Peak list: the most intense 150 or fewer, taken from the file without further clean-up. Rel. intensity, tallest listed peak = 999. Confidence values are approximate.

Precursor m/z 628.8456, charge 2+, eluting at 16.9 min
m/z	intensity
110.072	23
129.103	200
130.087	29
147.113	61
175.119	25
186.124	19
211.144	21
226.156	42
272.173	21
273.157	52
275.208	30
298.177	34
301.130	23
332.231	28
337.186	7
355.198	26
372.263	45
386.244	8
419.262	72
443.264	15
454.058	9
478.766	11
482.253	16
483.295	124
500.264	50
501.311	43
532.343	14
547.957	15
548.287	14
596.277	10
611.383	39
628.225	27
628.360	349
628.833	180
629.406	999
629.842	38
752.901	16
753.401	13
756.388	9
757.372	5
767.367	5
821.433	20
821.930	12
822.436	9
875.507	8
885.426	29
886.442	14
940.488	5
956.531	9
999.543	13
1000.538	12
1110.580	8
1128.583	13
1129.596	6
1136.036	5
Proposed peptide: KEEQQLEPKK (confidence 99%)
Modified residues: none
Calculated monoisotopic mass: 1255.6772 Da
Mass error: -0.5 ppm
Matched intensity: 22%
Cleavages seen: 6 of 9
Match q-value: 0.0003
Protein's organism: Mus musculus
Precursor neutral mass: 1255.677 Da
Ions assigned: 129.10 y1-H2O | 130.09 y1-NH3 | 147.11 y1 | 275.21 y2 | 337.19 int(EPK-H2O) | 355.20 int(EPK) | 372.26 y3 | 483.30 y4-H2O | 501.31 y4 | 756.39 b6 | 885.43 b7 | 999.54 y8 | 1000.54 y8 13C | 1110.58 b9 | 1128.58 y9 | 1129.60 y9 13C

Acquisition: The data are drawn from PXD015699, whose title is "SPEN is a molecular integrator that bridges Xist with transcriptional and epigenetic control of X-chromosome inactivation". Sample source (organism): Mus musculus. Sample conditions: material: nuclear extract; extract: GFP-trap immunoprecipitate. enzyme=trypsin. The measurements used Q Exactive HF-X as the mass spectrometer and HCD for fragmentation.